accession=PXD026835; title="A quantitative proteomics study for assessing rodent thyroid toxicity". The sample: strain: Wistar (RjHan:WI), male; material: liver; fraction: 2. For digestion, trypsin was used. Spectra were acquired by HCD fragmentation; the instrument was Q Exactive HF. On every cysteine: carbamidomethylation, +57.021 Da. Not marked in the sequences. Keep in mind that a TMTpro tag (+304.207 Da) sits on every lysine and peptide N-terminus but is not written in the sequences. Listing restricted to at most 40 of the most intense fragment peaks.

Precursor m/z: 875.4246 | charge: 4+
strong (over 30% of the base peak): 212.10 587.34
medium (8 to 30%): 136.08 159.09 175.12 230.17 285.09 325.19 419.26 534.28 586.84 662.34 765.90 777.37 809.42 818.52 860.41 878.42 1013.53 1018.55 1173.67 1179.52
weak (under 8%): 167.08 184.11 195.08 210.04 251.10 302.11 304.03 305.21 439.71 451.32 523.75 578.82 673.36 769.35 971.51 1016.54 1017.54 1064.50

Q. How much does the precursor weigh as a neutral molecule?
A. Evaluating 4 × (m/z − 1.00728) gives 3497.669 Da.

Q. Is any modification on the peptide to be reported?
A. None.

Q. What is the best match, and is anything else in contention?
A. NDQDTWDYTNPNLSGQGDPGSNPNKR [99%]

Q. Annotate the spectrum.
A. Imm-Y (136.08), Imm-W (159.09), y1 (175.12), internal NP-CO (184.11), internal NP (212.10), internal WD (302.11), tag ion (305.21), internal PNL (325.19), b1 (419.26), b2 (534.28), y8-NH3²⁺ (578.82), y8²⁺ (587.34), b3 (662.34), y10²⁺ (673.36), y12²⁺ (765.90), b4 (777.37), y13²⁺ (809.42), y4 (818.52), b5-H2O (860.41), b5 (878.42), y16²⁺ (971.51), b6 (1064.50), y8 (1173.67), b7 (1179.52)

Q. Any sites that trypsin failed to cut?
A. The peptide has 1, after K25.

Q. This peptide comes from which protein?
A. Heterogeneous nuclear ribonucleoprotein L (Hnrnpl, F1LQ48), residues 275 to 300.

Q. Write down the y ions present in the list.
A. y1, y4, y8, y10, y12, y13 and y16.